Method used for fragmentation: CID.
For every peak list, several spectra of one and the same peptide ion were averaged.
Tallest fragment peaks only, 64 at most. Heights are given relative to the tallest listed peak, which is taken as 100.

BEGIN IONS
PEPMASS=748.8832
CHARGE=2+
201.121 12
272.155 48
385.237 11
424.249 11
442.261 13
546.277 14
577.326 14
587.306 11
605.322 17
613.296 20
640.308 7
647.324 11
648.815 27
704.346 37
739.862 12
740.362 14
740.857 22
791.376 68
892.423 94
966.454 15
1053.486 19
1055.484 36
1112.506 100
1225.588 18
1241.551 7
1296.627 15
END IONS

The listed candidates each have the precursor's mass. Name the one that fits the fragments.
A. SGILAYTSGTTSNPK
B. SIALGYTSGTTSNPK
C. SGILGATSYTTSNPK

It is B, SIALGYTSGTTSNPK.

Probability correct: 99%
Peak assignments:
1112.51 → y11
892.42 → y9
791.38 → y8
272.16 → b3
704.35 → y7
1055.48 → y10
648.82 → y13 2+
740.86 → p-NH3 2+ M+1
613.30 → y12 2+
1225.59 → y12
605.32 → b6
1296.63 → y13
740.36 → p-NH3 2+
546.28 → y5
577.33 → a6
442.26 → b5
739.86 → p-H2O 2+
201.12 → b2
587.31 → b6-H2O
424.25 → b5-H2O
385.24 → b4
647.32 → y6
640.31 → y13-NH3 2+